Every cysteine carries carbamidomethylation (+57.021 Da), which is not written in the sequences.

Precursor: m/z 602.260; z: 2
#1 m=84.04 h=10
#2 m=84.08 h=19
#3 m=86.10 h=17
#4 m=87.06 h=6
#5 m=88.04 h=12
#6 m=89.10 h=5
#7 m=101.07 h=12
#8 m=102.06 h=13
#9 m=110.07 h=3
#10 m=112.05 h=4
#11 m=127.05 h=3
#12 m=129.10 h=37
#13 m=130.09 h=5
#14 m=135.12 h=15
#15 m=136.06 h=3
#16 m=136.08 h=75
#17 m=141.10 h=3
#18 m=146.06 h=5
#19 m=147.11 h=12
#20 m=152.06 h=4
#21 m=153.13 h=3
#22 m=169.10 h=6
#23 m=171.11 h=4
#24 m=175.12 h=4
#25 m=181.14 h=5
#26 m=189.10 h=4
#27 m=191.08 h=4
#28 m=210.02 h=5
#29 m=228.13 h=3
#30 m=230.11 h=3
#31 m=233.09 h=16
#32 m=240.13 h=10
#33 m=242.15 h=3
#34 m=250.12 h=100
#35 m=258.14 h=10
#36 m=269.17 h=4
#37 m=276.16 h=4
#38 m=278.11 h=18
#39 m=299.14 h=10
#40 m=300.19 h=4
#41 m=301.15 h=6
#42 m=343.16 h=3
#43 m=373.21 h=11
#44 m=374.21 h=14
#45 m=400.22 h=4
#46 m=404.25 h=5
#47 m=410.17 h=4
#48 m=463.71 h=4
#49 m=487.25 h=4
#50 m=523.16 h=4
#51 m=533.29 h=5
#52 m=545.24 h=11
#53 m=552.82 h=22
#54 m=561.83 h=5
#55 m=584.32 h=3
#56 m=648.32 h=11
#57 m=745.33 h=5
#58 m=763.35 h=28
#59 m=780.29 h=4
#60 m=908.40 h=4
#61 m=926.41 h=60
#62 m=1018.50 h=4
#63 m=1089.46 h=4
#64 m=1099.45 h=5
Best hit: NYYDDEKEK, probability 0.99
Modified residues: none | Explained intensity: 63% | Cleavages seen: 8 of 8 | Source protein: Serpin H1 (SERPINH1, P50454) | Protein's organism: Homo sapiens | Measured neutral mass: 1202.505 Da | Order not shown by the fragments: none
Ion assignments:
mz,ion
250.12,a2+
136.08,imm. Y
926.41,y7+
129.10,y1-H2O+
763.35,y6+
84.08,imm. K-NH3
278.11,b2+
102.06,imm. E
88.04,imm. D
147.11,y1+
545.24,y8++
648.32,y5+
258.14,y2-H2O+
84.04,imm. E-H2O
87.06,a1+
130.09,y1-NH3+
533.29,y4+
745.33,y6-H2O+
404.25,y3+
908.40,y7-H2O+
463.71,y7++
276.16,y2+

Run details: The sample originates from Homo sapiens. Experimental condition: run type: fraction series; material: primary fibroblasts, quiescent; genotype: mixed 1:1: Atg5 knockout and wild type with vector; method: SILAC 13C6 Arg/Lys heavy (wild type) vs light (Atg5-/-), high-pH fractionation, Q Exactive; silac mix: heavy wild type plus vector, light Atg5-/-; fraction: fraction 1. Dissociation method: HCD.